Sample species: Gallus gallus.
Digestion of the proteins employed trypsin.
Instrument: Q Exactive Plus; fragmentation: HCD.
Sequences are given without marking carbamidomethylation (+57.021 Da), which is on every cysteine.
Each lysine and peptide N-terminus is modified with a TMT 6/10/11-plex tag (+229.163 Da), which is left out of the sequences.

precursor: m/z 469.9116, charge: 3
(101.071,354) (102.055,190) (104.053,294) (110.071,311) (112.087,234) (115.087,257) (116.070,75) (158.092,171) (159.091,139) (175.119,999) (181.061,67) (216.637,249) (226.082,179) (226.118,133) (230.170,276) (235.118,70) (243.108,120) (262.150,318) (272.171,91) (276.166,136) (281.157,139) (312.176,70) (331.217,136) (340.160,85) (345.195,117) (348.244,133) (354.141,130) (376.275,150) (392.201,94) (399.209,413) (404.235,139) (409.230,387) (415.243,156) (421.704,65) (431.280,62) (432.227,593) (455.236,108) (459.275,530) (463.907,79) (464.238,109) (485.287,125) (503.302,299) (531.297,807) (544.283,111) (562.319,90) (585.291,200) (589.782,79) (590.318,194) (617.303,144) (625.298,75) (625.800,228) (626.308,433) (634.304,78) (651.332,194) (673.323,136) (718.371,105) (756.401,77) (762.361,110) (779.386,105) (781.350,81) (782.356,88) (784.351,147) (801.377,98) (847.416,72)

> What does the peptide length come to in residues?
Residue count: 9.

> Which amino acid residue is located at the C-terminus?
Arginine, symbol R.

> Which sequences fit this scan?
TQMQEETRR - 0.98

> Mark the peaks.
101.071 (immonium Q), 102.055 (immonium E), 104.053 (immonium M), 112.087 (immonium R-NH3), 158.092 (y(1)-NH3), 175.119 (y(1)), 216.637 (y(3)++), 230.170 (cleaved tag), 281.157 (y(4)++), 331.217 (b(1)), 415.243 (y(3)-NH3), 431.280 (a(2)), 459.275 (b(2)), 463.907 (prec-H2O+++), 464.238 (prec-NH3+++), 544.283 (y(4)-NH3), 562.319 (a(3)), 590.318 (b(3)), 617.303 (b(8)++), 673.323 (y(5)-NH3), 718.371 (b(4)), 801.377 (y(6)-NH3), 847.416 (b(5))

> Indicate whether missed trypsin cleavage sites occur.
The enzyme failed to cut after R8, giving a count of 1.

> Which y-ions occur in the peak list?
y1, y3 and y4.

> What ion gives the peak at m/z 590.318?
That's b(3) at m/z 590.318, in other words the first 3 residues (TQM), charge 1+.

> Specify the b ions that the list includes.
b1, b2, b3, b4, b5 and b8.